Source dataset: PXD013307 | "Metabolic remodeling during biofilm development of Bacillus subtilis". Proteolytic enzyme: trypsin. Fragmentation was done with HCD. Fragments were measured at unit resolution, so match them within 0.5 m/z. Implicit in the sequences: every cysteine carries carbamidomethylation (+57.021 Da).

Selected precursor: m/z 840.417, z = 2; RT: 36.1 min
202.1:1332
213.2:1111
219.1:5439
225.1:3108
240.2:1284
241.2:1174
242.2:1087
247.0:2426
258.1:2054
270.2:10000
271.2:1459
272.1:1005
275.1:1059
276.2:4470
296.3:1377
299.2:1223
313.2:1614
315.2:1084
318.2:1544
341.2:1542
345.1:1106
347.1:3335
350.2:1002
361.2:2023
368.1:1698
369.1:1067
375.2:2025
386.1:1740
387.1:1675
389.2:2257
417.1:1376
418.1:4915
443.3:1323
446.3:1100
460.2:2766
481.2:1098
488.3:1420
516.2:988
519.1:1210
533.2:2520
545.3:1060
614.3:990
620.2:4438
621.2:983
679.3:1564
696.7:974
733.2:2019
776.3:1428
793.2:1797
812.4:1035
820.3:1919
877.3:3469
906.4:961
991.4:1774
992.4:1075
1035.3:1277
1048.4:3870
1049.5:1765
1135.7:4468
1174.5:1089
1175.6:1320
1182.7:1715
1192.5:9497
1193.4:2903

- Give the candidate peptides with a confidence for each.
  * GIVFAGSGNGSLSDAAEK: 99%

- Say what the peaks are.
  y2-H2O at 258.1, b3 at 270.2, y2 at 276.2, y3 at 347.1, a4 at 389.2, b4 at 417.1, y4 at 418.1, a5 at 460.2, b5 at 488.3, y5 at 533.2, b6 at 545.3, b7-H2O at 614.3, y6 at 620.2, y6 M+1 at 621.2, y7 at 733.2, y8 at 820.3, y9 at 877.3, y10 at 991.4, y10 M+1 at 992.4, y11 at 1048.4, y11 M+1 at 1049.5, y13-H2O at 1174.5, y13 at 1192.5, y13 M+1 at 1193.4

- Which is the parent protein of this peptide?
  L-asparaginase 2 (ansZ, O34482), residues 289 to 306.

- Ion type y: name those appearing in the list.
  y2, y3, y4, y5, y6, y7, y8, y9, y10, y11 and y13.

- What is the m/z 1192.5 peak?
  m/z: 1192.5 | Ion: y13 | Description: the last 13 residues (GSGNGSLSDAAEK), charge 1+

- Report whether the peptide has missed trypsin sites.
  No missed cleavages.